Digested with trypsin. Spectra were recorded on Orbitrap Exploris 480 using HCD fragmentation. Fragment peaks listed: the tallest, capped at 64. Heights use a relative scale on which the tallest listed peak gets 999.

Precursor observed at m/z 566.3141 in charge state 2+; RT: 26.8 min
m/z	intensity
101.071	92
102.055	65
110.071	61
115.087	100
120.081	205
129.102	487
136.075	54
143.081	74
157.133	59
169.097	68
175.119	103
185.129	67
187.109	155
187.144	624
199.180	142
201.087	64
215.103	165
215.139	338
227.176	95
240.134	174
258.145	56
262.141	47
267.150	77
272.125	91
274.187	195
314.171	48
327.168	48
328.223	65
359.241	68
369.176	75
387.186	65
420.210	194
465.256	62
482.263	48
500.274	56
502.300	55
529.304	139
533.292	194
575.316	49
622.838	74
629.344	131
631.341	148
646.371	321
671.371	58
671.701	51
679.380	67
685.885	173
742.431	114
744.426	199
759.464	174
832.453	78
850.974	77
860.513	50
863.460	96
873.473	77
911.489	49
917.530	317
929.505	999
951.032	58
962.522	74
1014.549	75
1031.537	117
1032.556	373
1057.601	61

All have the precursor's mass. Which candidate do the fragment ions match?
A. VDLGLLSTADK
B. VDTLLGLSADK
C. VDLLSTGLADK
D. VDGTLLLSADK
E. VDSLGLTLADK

Best fit: D
Matched ions (b and y): 4 for A, 7 for B, 5 for C, 11 for D and 4 for E.

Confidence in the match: highly likely
Fragment matches:
  129.102 y1-H2O
  187.109 a2
  215.103 b2
  258.145 y5-H2O++
  262.141 y2
  267.150 y5++
  272.125 b3
  328.223 int TLL
  420.210 y4
  533.292 y5
  629.344 y6-NH3
  646.371 y6
  742.431 y7-NH3
  759.464 y7
  860.513 y8
  917.530 y9
  1014.549 y10-H2O
  1032.556 y10
Likely co-fragmented peptide: VGTELEIDVR, 2+, precursor 565.81. Ions: y1 175.119, y2 274.187, b4 387.186, b5 500.274, y4 502.300, y5 631.341, y6 744.426, y7 873.473, y9 1031.537